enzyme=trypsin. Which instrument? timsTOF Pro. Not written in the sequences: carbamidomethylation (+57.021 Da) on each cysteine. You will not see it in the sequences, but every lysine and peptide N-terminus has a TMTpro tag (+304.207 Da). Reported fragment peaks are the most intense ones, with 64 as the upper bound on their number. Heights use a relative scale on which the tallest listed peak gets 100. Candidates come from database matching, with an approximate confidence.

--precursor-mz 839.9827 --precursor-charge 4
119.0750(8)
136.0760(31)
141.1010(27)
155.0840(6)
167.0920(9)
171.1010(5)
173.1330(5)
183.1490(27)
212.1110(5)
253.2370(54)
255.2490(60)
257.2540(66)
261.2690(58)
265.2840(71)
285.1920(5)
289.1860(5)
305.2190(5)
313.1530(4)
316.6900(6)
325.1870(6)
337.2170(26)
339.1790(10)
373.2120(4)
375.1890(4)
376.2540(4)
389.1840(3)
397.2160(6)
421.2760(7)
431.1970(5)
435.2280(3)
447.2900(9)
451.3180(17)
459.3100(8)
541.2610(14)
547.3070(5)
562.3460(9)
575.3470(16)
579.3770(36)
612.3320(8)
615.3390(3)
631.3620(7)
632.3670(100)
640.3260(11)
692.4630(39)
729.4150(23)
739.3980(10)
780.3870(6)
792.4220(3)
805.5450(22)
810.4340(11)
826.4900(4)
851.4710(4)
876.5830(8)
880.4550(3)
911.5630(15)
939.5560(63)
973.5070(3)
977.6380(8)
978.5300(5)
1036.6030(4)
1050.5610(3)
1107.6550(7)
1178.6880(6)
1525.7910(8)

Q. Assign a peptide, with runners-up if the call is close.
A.
  AAQGPPLPAAPLNTDVVAYTQTALLQK (99%)

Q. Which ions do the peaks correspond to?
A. b4 (632.37), b7 (939.56), y3 (692.46), y2 (579.38), Y immonium (136.08), b5 (729.42), y4 (805.55), y1 (451.32), b3 (575.35), a7 (911.56), internal PLNTD (541.26), internal PLNTDV (640.33), y2-17 (562.35), b2 (447.29), y5 (876.58), y6 (977.64), b9 (1107.66), b10 (1178.69), internal PLN (325.19), b1 (376.25), b8 (1036.60), b6 (826.49), b4-17 (615.34)

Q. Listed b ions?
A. b1, b2, b3, b4, b5, b6, b7, b8, b9 and b10.

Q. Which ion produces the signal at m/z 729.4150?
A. The identity of the m/z 729.4150 peak is b5: the first 5 residues (AAQGP), charge 1+.

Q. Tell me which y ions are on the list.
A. y1, y2, y3, y4, y5 and y6.

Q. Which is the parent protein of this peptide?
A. Protein ZNRD2 (Znrd2, G3IGT5), residues 134 to 160.